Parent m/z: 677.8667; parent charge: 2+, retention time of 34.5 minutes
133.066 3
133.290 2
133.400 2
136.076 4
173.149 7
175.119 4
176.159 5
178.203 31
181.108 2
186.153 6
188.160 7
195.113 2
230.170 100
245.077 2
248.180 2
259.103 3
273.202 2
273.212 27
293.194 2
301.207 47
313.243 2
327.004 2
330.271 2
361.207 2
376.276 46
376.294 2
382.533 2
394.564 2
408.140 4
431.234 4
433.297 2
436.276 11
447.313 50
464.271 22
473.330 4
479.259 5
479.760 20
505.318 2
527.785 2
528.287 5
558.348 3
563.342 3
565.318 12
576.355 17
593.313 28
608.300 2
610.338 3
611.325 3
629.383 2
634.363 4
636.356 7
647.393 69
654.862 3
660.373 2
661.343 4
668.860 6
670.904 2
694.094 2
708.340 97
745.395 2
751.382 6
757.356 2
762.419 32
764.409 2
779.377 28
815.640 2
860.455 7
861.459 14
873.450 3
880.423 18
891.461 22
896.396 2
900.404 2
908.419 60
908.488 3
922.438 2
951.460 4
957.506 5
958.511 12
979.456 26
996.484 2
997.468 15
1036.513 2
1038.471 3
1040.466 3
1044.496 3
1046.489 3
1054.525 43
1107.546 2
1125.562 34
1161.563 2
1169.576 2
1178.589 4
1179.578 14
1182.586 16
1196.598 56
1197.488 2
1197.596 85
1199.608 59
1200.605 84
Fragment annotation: 376.28 = y1 | 447.31 = y2 | 576.36 = y3 | 647.39 = y4 | 762.42 = y5 | 891.46 = y6 | 1054.53 = y7 | 301.21 = b1 | 464.27 = b2 | 593.31 = b3 | 708.34 = b4 | 779.38 = b5 | 908.42 = b6 | 979.46 = b7 | 558.35 = y3-H2O | 629.38 = y4-H2O | 745.40 = y5-NH3 | 873.45 = y6-H2O | 1036.51 = y7-H2O | 273.21 = a1 | 436.28 = a2 | 565.32 = a3 | 751.38 = a5 | 880.42 = a6 | 951.46 = a7 | 668.86 = p-H2O²⁺ | 245.08 = internal-ED | 408.14 = internal-YED | 136.08 = Imm-Y | 230.17 = intact tag
Top candidate: (tmt)-AYEDAEAK(tmt) (confidence 99%)
Modified residues: a TMT 6/10/11-plex tag on the N-terminus and a TMT 6/10/11-plex tag on K8; Calculated mass: 1353.7182 Da; Mass error: +0.5 ppm; Intensity explained: 56%; Cleavages seen: 7 of 7; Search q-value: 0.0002; Protein's organism: Mus musculus; Residues the ladder does not order: none

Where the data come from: The analysed material came from Mus musculus. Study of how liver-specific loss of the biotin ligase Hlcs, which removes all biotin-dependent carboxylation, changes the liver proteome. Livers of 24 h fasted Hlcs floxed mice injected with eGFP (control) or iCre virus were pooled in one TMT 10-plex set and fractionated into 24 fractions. Proteolysis: trypsin. Instrument: Orbitrap Fusion Lumos; fragmentation: HCD.